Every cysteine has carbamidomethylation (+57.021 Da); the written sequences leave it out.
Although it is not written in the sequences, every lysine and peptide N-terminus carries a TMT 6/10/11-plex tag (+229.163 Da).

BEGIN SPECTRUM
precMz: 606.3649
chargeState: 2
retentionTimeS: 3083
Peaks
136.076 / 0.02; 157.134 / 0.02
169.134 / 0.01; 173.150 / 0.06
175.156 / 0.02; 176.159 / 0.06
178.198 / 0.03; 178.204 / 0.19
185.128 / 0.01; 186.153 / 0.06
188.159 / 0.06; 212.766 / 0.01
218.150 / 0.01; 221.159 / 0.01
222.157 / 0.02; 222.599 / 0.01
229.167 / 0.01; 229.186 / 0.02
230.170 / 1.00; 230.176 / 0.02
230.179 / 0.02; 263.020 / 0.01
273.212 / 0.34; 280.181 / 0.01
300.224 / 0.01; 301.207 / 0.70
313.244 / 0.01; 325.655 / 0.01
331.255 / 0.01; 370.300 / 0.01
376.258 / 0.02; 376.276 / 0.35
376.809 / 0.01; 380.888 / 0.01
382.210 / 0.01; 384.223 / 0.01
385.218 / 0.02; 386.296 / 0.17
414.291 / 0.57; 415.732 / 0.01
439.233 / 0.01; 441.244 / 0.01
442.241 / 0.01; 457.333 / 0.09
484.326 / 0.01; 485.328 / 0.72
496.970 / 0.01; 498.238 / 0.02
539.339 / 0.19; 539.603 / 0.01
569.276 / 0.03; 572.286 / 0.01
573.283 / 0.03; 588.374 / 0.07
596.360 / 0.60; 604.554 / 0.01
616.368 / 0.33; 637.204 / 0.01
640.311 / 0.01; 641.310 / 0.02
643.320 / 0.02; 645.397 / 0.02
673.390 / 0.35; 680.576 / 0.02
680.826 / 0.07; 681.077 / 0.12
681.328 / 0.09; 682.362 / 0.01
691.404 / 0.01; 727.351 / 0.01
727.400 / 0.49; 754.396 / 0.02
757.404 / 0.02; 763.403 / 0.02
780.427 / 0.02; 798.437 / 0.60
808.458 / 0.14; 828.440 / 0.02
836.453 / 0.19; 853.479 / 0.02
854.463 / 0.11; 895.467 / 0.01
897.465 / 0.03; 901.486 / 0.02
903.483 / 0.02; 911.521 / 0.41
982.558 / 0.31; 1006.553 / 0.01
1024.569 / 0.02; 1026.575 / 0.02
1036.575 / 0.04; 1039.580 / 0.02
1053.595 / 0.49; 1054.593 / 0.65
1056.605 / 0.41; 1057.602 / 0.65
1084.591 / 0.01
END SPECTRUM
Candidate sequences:
1) ALAMGYK - secure, 99%
Modified residues: only the fixed ones | Molecular formula: C50[13C]8H96N10[15N]2O13S | Calculated mass: 1210.7150 Da | Precursor error: +0.2 ppm | Matched intensity: 63% | Cleavages seen: 6 of 6 | Protein's organism: Mus musculus | Measured neutral mass: 1210.715 Da | Order not fixed by the main ion series: none
Labelled peaks: immonium Y = 136.076; int. LA-CO = 157.134; int. LA = 185.128; tag ion = 230.170; a1 = 273.212; b1 = 301.207; y1 = 376.276; a2 = 386.296; b2 = 414.291; a3 = 457.333; b3 = 485.328; y2 = 539.339; a4 = 588.374; y3 = 596.360; b4 = 616.368; a5 = 645.397; b5 = 673.390; y4 = 727.400; y5 = 798.437; a6 = 808.458; b6 = 836.453; y6 = 911.521

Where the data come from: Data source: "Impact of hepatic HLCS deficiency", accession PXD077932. Sample organism: Mus musculus. Conditions of this sample: run type: fraction series; material: liver; genotype: Hlcs floxed; time: 24 h fasted; tmt mix: eGFP-injected control and iCre-injected Hlcs liver knockout; fraction: 12. The enzyme used for digestion was trypsin. Instrument used: Orbitrap Fusion Lumos. Fragmentation used: HCD.